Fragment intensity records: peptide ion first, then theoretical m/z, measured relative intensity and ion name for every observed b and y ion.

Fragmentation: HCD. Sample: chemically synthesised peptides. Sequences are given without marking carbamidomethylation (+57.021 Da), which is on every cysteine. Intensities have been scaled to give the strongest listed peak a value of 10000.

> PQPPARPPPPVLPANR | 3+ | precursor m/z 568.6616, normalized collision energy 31
175.119 1804 <y1>; 226.119 3438 <b2>; 289.162 455 <y2>; 360.199 86 <y3>; 372.711 100 <b7 2+>; 420.224 49 <b4>;
421.238 150 <b8 2+>; 457.252 798 <y4>; 469.764 143 <b9 2+>; 518.290 36 <b10 2+>; 529.311 319 <y10 2+>; 570.336 589 <y5>;
607.362 73 <y11 2+>; 669.404 96 <y6>; 691.407 1611 <y13 2+>; 739.933 10000 <y14 2+>; 744.415 39 <b7>; 766.457 443 <y7>;
803.962 325 <y15 2+>; 841.468 54 <b8>; 863.510 47 <y8>; 938.521 120 <b9>; 960.562 32 <y9>; 1057.615 735 <y10>;
1415.816 47 <b14>

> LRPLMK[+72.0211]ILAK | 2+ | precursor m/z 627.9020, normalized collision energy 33
147.113 7075 <y1>; 218.150 7026 <y2>; 270.192 3420 <b2>; 331.234 4001 <y3>; 406.247 7896 <b6 2+>; 444.318 869 <y4>;
462.789 1991 <b7 2+>; 480.329 350 <b4>; 493.309 966 <y8 2+>; 519.331 723 <b8 2+>; 611.370 2189 <b5>; 644.434 795 <y5>;
775.475 497 <y6>; 811.486 7866 <b6>; 924.570 10000 <b7>; 985.611 3464 <y8>; 1037.654 5122 <b8>; 1108.691 5059 <b9>

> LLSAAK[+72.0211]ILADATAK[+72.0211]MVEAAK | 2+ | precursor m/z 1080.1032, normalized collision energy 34
147.113 912 <y1>; 218.150 1230 <y2>; 227.175 2045 <b2>; 289.187 2249 <y3>; 314.207 2869 <b3>; 385.245 3899 <b4>;
418.230 3564 <y4>; 456.282 3950 <b5>; 517.298 2898 <y5>; 546.292 112 <y10 2+>; 648.339 4075 <y6>; 656.398 5366 <b6>;
769.482 1981 <b7>; 848.455 2942 <y7>; 882.566 487 <b8>; 919.492 2249 <y8>; 953.603 214 <b9>; 1020.539 2605 <y9>;
1091.577 3889 <y10>; 1139.667 204 <b11>; 1206.604 5151 <y11>; 1277.641 8149 <y12>; 1390.725 10000 <y13>; 1503.809 4683 <y14>;
1703.925 1492 <y15>; 1774.962 615 <y16>; 1845.999 159 <y17>; 1933.031 241 <y18>

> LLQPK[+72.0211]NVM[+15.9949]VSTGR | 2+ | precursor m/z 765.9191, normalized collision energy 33
175.119 3677 <y1>; 227.175 3533 <b2>; 232.140 765 <y2>; 420.220 1910 <y4>; 519.289 1349 <y5>; 588.806 4717 <y10 2+>;
666.324 1796 <y6>; 766.446 6206 <b6>; 879.435 2450 <y8>; 1079.551 2378 <y9>; 1176.604 10000 <y10>

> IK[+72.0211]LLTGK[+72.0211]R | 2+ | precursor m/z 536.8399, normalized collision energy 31
175.119 917 <y1>; 314.207 5151 <b2>; 375.235 106 <y2>; 427.292 2019 <b3>; 432.257 1209 <y3>; 480.298 546 <y7 2+>;
533.304 2766 <y4>; 540.376 35 <b4>; 641.423 10 <b5>; 646.388 4207 <y5>; 759.472 10000 <y6>; 959.588 1379 <y7>

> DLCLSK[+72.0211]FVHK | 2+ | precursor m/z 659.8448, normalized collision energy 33
147.113 1952 <y1>; 229.118 2739 <b2>; 284.172 5098 <y2>; 383.240 1650 <y3>; 409.232 179 <y6 2+>; 530.309 2253 <y4>;
730.425 2126 <y5>; 817.457 10000 <y6>; 930.541 5791 <y7>

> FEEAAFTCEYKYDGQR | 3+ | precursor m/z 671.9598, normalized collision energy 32
175.119 4250 <y1>; 277.118 10000 <b2>; 360.199 5684 <y3>; 406.161 3687 <b3>; 465.227 2285 <y7 2+>; 609.764 3555 <y9 2+>;
638.289 5107 <y5>; 660.288 5981 <y10 2+>; 733.822 4951 <y11 2+>; 766.384 1108 <y6>; 769.341 4578 <y12 2+>; 770.327 4961 <b12 2+>;
804.859 5122 <y13 2+>; 869.380 6963 <y14 2+>; 929.448 4219 <y7>; 933.902 1132 <y15 2+>; 1058.490 2729 <y8>; 1218.521 336 <y9>;
1319.568 3149 <y10>; 1466.637 1509 <y11>

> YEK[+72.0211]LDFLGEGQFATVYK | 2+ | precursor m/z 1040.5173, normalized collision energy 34
147.113 4824 <y1>; 293.113 5308 <b2>; 310.176 2585 <y2>; 493.229 10000 <b3>; 721.340 2761 <b5>; 1099.542 8174 <y10>;
1212.626 3928 <y11>

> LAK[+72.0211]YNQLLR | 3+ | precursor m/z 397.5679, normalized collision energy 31
175.119 4983 <y1>; 185.128 1054 <b2>; 288.203 10000 <y2>; 331.679 504 <b5 2+>; 385.245 4822 <b3>; 401.287 5234 <y3>;
508.792 80 <b8 2+>; 529.346 1211 <y4>; 548.308 988 <b4>; 643.389 50 <y5>; 662.351 350 <b5>; 790.409 734 <b6>;
806.452 296 <y6>

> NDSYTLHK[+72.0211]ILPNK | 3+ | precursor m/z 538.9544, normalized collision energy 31
147.113 5283 <y1>; 230.077 4385 <b2>; 261.156 3447 <y2>; 292.692 208 <y5 2+>; 317.109 151 <b3>; 358.208 10000 <y3>;
392.750 59 <y6 2+>; 416.185 70 <b7 2+>; 461.279 2068 <y7 2+>; 471.293 2549 <y4>; 480.173 97 <b4>; 517.821 1506 <y8 2+>;
568.345 1923 <y9 2+>; 572.785 248 <b9 2+>; 584.377 1464 <y5>; 629.327 559 <b10 2+>; 649.877 695 <y10 2+>; 693.393 2103 <y11 2+>;
750.906 1960 <y12 2+>; 784.493 486 <y6>; 921.552 997 <y7>; 1257.647 29 <b10>

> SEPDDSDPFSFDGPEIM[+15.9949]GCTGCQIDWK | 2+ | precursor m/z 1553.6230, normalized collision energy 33
147.113 2729 <y1>; 333.192 10000 <y2>; 448.219 7324 <y3>; 561.303 2266 <y4>; 906.414 2583 <y7>; 990.369 2251 <b9>;
1882.777 2568 <y16>